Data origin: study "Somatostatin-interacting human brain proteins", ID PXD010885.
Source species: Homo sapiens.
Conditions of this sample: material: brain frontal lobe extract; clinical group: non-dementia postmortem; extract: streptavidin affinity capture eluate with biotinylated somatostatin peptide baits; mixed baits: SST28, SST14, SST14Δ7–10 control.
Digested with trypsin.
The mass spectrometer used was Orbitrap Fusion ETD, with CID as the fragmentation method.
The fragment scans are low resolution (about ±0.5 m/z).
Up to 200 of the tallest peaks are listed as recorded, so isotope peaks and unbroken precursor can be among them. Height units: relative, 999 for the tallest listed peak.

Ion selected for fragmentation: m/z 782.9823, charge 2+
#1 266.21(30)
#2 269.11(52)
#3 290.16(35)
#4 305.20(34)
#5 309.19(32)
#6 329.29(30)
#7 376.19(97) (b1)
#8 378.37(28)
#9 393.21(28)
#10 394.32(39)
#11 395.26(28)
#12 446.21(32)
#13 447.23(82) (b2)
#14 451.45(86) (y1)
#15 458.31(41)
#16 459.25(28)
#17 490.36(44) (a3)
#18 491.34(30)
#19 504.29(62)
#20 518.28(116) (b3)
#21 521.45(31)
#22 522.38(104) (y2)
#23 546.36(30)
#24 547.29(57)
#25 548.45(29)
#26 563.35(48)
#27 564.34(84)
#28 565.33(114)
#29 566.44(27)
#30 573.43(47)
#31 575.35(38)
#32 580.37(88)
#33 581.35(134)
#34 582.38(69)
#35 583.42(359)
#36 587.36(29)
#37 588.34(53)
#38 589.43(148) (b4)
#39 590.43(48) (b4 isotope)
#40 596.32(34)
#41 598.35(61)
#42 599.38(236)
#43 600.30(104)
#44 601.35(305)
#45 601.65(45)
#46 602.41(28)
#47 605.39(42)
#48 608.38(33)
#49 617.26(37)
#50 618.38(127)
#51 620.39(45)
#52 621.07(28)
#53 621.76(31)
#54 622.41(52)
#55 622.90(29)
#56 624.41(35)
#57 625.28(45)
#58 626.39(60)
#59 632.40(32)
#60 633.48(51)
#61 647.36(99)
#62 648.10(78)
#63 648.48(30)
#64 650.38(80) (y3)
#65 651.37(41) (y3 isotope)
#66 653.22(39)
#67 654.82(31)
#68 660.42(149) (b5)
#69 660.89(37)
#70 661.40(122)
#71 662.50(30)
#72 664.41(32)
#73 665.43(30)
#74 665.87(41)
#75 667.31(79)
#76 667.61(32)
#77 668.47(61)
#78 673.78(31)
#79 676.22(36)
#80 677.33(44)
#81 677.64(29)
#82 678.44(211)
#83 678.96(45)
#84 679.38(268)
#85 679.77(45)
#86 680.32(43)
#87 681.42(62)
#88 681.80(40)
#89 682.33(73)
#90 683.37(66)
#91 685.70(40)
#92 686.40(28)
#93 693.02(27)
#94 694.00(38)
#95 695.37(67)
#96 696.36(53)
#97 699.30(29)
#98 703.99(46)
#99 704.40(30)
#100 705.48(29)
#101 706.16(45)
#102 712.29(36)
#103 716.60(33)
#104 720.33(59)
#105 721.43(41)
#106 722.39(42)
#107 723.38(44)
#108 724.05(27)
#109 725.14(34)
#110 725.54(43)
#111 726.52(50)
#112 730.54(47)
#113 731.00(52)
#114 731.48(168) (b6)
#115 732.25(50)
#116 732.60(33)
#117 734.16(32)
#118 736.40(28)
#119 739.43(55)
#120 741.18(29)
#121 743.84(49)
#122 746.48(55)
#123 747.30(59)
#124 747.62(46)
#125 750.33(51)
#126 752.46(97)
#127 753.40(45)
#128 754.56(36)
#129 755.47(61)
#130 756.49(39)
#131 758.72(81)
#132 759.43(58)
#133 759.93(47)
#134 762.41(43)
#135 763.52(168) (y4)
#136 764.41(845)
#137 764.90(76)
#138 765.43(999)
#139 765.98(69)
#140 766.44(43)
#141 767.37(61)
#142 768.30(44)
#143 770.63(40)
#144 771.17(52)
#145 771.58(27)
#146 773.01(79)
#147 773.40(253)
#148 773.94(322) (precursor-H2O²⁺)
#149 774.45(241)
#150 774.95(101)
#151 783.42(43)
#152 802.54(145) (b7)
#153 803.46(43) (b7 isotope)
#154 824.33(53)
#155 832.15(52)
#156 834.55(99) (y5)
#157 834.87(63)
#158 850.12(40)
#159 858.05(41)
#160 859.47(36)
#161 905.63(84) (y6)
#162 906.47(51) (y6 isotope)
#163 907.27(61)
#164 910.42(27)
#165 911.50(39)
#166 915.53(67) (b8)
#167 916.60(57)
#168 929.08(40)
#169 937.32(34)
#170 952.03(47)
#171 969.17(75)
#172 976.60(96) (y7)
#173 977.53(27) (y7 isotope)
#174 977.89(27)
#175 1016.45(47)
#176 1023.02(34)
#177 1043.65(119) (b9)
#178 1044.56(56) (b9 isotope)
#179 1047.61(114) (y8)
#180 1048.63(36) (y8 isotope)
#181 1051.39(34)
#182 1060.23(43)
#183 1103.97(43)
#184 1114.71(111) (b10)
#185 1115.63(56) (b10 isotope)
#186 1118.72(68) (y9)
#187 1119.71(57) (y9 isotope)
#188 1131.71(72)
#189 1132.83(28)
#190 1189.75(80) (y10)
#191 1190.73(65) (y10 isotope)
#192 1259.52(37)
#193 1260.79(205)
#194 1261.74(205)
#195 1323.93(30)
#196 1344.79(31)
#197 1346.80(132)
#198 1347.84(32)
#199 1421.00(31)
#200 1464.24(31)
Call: [iTRAQ8plex]-AAAAAAALQAK[iTRAQ8plex]
Probability: 0.99
PTMs: an iTRAQ 8-plex tag on the N-terminus and an iTRAQ 8-plex tag on K11
Formula: C55[13C]14H121N19[15N]2O19
Share of listed intensity explained: 21%
Backbone bonds with an ion: 10 of 10
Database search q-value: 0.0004
Neutral mass: 1563.950 Da
Stretches of unproven order: none